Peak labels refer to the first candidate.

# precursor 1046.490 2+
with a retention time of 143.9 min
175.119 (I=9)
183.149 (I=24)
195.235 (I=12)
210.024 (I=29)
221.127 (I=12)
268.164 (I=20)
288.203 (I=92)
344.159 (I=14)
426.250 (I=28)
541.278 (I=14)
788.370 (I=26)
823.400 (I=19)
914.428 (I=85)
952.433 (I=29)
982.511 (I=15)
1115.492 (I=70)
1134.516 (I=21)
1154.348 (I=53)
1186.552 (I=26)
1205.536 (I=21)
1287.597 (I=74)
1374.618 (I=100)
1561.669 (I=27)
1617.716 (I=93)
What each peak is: y1 +R 175.119; y2 +L 288.203; y7 823.400; y8 +E 952.433; y9 +Y 1115.492; y10 +A 1186.552; y11 +T 1287.597; y12 +S 1374.618; y14 +GW 1617.716; y16(2+) +PL 914.428; b3-18 344.159; int PLG 268.164; int PLGWS 541.278
Suggested sequence: YTPLGWSTAYEFSDADLR [firm]
Chemical formula: C96H134N22O31
Monoisotopic mass: 2090.9585 Da
Intensity explained: 71%
Bond coverage: 10 of 17
Order not fixed by the main ion series: Y1-T2, P3-L4, G5-W6, F12-D16

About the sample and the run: The specimen is from Caenorhabditis elegans. The study asks whether mild iron depletion, through frataxin silencing or the iron chelator bipyridine, protects C. elegans against hypoxia-, age- and proteotoxicity-induced neuromuscular decline, possibly by counteracting ferroptosis. Proteomics of worm lysates was used to examine the mechanism. Sample details: material: whole worms; extract: tryptic digest of worm lysate. The enzyme used for digestion was trypsin. These spectra were measured on Q Exactive.